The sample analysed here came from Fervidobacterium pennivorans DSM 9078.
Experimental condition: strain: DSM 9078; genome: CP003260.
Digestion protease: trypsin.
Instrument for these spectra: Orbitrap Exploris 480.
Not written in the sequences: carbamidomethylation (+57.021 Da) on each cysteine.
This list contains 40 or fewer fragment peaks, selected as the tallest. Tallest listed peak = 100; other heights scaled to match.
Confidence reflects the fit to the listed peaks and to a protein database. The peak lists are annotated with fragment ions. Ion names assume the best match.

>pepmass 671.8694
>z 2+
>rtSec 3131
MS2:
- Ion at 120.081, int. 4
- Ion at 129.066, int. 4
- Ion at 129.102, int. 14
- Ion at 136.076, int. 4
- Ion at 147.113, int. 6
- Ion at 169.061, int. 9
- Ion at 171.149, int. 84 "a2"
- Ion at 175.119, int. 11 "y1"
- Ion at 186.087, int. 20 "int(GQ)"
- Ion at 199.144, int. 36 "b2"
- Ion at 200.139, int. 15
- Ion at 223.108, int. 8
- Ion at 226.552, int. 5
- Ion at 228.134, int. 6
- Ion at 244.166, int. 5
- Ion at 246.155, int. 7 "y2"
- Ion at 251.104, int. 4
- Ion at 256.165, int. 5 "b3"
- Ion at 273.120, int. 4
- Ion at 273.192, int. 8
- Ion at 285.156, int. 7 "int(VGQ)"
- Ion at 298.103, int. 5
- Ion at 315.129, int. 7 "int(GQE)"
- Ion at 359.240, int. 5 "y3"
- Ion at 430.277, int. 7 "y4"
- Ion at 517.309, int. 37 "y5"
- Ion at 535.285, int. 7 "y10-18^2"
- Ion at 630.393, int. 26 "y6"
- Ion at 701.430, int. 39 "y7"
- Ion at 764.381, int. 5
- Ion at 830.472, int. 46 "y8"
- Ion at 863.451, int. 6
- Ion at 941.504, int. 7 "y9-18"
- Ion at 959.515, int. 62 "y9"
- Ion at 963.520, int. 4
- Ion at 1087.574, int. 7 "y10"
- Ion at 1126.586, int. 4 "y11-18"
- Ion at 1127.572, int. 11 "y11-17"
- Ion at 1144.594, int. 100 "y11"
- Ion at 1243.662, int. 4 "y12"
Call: VVGQEEAISAIAR 99%
Modifications: none
Elemental formula: C57H99N17O20
Precursor mass error: -0.7 ppm
Matched intensity: 82%
Bond coverage: 12 of 12
From protein: ATPase with chaperone activity, ATP-binding subunit (Ferpe_0424, H9UAM1)
Position in protein: 517-529
Organism: Fervidobacterium pennivorans
Residues the ladder does not order: none